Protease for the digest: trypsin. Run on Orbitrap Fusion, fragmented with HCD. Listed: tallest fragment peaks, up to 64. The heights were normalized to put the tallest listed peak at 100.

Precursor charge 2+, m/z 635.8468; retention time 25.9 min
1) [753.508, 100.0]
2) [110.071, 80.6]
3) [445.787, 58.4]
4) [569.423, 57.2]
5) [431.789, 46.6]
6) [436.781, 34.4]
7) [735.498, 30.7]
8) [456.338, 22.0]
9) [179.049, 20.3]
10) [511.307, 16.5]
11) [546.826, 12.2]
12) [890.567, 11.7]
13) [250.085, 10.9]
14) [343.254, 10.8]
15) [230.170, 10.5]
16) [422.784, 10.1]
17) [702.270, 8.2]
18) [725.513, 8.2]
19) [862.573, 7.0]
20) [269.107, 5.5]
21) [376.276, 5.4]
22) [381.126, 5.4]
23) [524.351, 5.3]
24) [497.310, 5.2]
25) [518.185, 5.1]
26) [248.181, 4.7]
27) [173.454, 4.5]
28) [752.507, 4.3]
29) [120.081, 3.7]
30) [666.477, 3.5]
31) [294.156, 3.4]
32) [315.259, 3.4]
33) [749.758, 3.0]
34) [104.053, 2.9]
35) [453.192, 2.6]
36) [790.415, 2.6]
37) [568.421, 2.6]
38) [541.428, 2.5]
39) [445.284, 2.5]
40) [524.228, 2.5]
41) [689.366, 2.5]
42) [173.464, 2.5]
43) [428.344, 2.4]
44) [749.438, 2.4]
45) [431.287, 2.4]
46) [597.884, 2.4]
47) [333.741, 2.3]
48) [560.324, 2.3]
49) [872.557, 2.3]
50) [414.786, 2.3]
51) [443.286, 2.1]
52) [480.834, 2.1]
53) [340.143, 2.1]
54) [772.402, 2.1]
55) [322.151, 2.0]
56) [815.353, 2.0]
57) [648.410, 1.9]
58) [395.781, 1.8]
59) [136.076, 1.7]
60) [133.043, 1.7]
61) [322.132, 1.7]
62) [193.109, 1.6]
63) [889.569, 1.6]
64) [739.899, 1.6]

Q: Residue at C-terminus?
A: C, that is, cysteine.

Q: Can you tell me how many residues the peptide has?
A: Residues: 9.

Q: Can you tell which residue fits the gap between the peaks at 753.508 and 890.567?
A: Delta = 137.059; match: histidine (H) (residue mass 137.059).

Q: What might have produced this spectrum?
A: (+229.16)-LILPSHMAC(+57.02) - confident, 99%

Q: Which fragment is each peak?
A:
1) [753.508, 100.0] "b5"
2) [110.071, 80.6] "immonium H"
3) [445.787, 58.4] "b6^2"
4) [569.423, 57.2] "b3"
5) [431.789, 46.6] "unassigned"
6) [436.781, 34.4] "b6-18^2"
7) [735.498, 30.7] "b5-18"
8) [456.338, 22.0] "b2"
9) [179.049, 20.3] "y1"
10) [511.307, 16.5] "b7^2"
11) [546.826, 12.2] "b8^2"
12) [890.567, 11.7] "b6"
13) [250.085, 10.9] "y2"
14) [343.254, 10.8] "b1"
15) [230.170, 10.5] "tag ion"
16) [422.784, 10.1] "unassigned"
17) [702.270, 8.2] "y6"
18) [725.513, 8.2] "a5"
19) [862.573, 7.0] "a6"
20) [269.107, 5.5] "int. HM"
21) [376.276, 5.4] "unassigned"
22) [381.126, 5.4] "y3"
23) [524.351, 5.3] "unassigned"
24) [497.310, 5.2] "unassigned"
25) [518.185, 5.1] "y4"
26) [248.181, 4.7] "unassigned"
27) [173.454, 4.5] "unassigned"
28) [752.507, 4.3] "unassigned"
29) [120.081, 3.7] "unassigned"
30) [666.477, 3.5] "b4"
31) [294.156, 3.4] "unassigned"
32) [315.259, 3.4] "a1"
33) [749.758, 3.0] "unassigned"
34) [104.053, 2.9] "immonium M"
35) [453.192, 2.6] "int. PSHM"
36) [790.415, 2.6] "unassigned"
37) [568.421, 2.6] "unassigned"
38) [541.428, 2.5] "a3"
39) [445.284, 2.5] "unassigned"
40) [524.228, 2.5] "int. PSHMA"
41) [689.366, 2.5] "unassigned"
42) [173.464, 2.5] "unassigned"
43) [428.344, 2.4] "a2"
44) [749.438, 2.4] "unassigned"
45) [431.287, 2.4] "unassigned"
46) [597.884, 2.4] "unassigned"
47) [333.741, 2.3] "unassigned"
48) [560.324, 2.3] "unassigned"
49) [872.557, 2.3] "b6-18"
50) [414.786, 2.3] "unassigned"
51) [443.286, 2.1] "unassigned"
52) [480.834, 2.1] "unassigned"
53) [340.143, 2.1] "int. HMA"
54) [772.402, 2.1] "unassigned"
55) [322.151, 2.0] "int. PSH"
56) [815.353, 2.0] "y7"
57) [648.410, 1.9] "unassigned"
58) [395.781, 1.8] "unassigned"
59) [136.076, 1.7] "unassigned"
60) [133.043, 1.7] "immonium C(cam)"
61) [322.132, 1.7] "unassigned"
62) [193.109, 1.6] "unassigned"
63) [889.569, 1.6] "unassigned"
64) [739.899, 1.6] "unassigned"